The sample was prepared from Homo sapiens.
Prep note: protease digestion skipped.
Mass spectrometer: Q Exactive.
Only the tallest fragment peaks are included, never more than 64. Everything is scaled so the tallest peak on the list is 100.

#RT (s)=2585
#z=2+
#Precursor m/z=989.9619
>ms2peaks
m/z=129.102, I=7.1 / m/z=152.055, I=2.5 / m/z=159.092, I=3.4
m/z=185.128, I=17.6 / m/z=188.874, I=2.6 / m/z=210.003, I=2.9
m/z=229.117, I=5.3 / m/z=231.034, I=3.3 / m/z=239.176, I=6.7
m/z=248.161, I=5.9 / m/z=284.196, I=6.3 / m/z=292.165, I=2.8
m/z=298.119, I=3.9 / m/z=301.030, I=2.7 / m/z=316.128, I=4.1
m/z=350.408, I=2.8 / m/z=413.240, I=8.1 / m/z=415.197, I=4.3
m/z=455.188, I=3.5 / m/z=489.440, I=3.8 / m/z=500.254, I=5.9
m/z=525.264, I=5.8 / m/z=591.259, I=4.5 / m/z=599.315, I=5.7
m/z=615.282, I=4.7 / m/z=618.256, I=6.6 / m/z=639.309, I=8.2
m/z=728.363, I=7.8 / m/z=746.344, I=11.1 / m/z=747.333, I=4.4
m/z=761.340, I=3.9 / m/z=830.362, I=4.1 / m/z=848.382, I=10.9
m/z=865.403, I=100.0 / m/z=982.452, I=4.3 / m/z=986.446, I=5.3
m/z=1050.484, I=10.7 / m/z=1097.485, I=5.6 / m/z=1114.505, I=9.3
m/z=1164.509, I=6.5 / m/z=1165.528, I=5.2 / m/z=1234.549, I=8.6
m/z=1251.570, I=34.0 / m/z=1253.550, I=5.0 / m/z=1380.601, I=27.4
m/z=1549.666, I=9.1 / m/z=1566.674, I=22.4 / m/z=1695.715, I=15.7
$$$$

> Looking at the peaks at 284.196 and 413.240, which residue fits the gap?
Difference 129.044, in line with glutamate (E) (residue mass 129.043).

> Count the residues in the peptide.
It has 17 residues.

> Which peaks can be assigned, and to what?
m/z 248.161: y2
m/z 525.264: y4
m/z 639.309: y5
m/z 865.403: y7
m/z 1050.484: y9
m/z 1164.509: y10
m/z 1251.570: y11
m/z 1380.601: y12
m/z 1566.674: y13
m/z 1695.715: y14
m/z 848.382: y14 2+
m/z 185.128: b2
m/z 284.196: b3
m/z 413.240: b4
m/z 599.315: b5
m/z 728.363: b6
m/z 986.446: b9
m/z 1114.505: b10
m/z 1234.549: y11-NH3
m/z 1549.666: y13-NH3
m/z 1097.485: b10-NH3
m/z 229.117: internal VE
m/z 292.165: internal YK
m/z 298.119: internal EW-H2O
m/z 316.128: internal EW
m/z 415.197: internal VEW
m/z 455.188: internal PENN
m/z 746.344: internal PENNYK
m/z 159.092: imm(W)

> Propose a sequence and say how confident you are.
IAVEWESNGQPENNYKT
Confidence: very strong, 99%

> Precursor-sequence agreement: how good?
The error is +1.2 ppm, given a calculated m/z of 989.9607.

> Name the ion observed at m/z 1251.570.
You are looking at y11 at m/z 1251.570, which corresponds to the last 11 residues (SNGQPENNYKT), charge 1+.

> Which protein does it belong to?
Immunoglobulin gamma-1 heavy chain (P0DOX5), residues 379 to 395; it is shared, with other genes numbering 2.